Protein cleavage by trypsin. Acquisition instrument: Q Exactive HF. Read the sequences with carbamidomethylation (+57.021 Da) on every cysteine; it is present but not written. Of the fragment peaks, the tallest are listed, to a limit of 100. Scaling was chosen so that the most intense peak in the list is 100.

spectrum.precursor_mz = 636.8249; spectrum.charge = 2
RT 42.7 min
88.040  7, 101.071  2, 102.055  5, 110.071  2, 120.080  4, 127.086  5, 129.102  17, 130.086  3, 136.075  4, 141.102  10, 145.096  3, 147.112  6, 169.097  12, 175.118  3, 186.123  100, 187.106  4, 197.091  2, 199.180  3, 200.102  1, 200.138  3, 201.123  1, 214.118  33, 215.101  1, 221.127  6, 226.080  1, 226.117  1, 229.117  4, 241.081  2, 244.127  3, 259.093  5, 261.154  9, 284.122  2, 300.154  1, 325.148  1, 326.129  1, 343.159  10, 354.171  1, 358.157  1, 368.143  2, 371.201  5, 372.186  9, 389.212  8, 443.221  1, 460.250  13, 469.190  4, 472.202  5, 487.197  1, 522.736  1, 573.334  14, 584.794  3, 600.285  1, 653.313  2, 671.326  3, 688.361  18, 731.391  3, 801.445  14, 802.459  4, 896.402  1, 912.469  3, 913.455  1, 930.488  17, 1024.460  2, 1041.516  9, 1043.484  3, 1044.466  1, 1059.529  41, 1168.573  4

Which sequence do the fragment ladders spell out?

The precursor, m/z 636.8249 with charge state 2+, has neutral mass 1271.635 Da.

From a start of water plus a proton (19.018), the y ions read from the C-terminal end:
y1 147.112: +128.094 = K
y2 261.154: +114.042 = N
y3 389.212: +128.058 = Q
y4 460.250: +71.038 = A
y5 573.334: +113.084 = L/I
y6 688.361: +115.027 = D
y7 801.445: +113.084 = L/I
y8 930.488: +129.043 = E
y9 1059.529: +129.041 = E
From the final y ion to the whole peptide (MH+): 213.11 = a gap (could be G + R, or N + V, in either order)

b ladder, read from the N-terminal end, beginning with a proton (1.007):
b2 214.118: +213.111 = a gap (could be G + R, or N + V, in either order)
b3 343.159: +129.041 = E
b4 472.202: +129.043 = E

These steps get as far as [213.111]EELDLAQNK, leaving the gaps open. L stands for leucine or isoleucine, which have the same mass.

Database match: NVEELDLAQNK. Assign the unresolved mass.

The gap of 213.111 is NV, calculated 213.111.
The peptide's calculated mass is 1271.636 Da.

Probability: 0.99
Ion assignments: 88.040 immonium D | 101.071 immonium Q | 102.055 immonium E | 129.102 y1-H2O | 130.086 y1-NH3 | 147.112 y1 | 186.123 a2 | 197.091 b2-NH3 | 200.102 int(AQ) | 201.123 int(VE-CO) | 214.118 b2 | 229.117 int(VE) | 241.081 int(EE-H2O) | 244.127 y2-NH3 | 259.093 int(EE) | 261.154 y2 | 300.154 int(DLA) | 325.148 b3-H2O | 326.129 b3-NH3 | 343.159 b3 | 358.157 int(VEE) | 371.201 y3-H2O | 372.186 y3-NH3 | 389.212 y3 | 443.221 y4-NH3 | 460.250 y4 | 472.202 b4 | 573.334 y5 | 688.361 y6 | 801.445 y7 | 912.469 y8-H2O | 913.455 y8-NH3 | 930.488 y8 | 1041.516 y9-H2O | 1059.529 y9